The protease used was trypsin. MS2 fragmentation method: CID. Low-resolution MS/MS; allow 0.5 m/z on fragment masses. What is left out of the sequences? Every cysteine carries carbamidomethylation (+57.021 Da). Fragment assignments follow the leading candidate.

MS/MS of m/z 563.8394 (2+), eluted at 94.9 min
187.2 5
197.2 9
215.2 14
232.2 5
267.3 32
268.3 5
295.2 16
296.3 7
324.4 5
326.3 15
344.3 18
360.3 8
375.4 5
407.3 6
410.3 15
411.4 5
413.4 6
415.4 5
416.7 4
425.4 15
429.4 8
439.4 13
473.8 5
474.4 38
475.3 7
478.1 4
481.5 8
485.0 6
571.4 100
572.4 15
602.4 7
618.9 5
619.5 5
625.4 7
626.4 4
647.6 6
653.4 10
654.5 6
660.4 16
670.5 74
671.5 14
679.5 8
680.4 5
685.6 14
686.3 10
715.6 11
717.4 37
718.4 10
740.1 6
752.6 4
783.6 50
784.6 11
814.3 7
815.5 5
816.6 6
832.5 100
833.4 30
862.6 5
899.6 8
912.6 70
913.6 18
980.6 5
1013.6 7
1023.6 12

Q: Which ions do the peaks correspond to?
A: a2 = 187.2; b2-H2O = 197.2; b2 = 215.2; b3-H2O = 326.3; b3 = 344.3; y3 = 375.4; a4 = 429.4; b4-H2O = 439.4; y4 = 474.4; y4 M+1 = 475.3; y5 = 571.4; y5 M+1 = 572.4; b6 = 653.4; b6 M+1 = 654.5; y6 = 670.5; y6 M+1 = 671.5; b7 = 752.6; y7 = 783.6; y7 M+1 = 784.6; y8 = 912.6; y8 M+1 = 913.6; b9 = 980.6; y9 = 1013.6

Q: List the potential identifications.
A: LTELVPVVEK (confidence 99%)

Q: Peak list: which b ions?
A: b2, b3, b6, b7 and b9.

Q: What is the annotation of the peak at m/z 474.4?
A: m/z 474.4 is labelled y4, which refers to the last 4 residues (VVEK), charge 1+.

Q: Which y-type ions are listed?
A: y3, y4, y5, y6, y7, y8 and y9.

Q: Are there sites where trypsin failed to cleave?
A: No, none.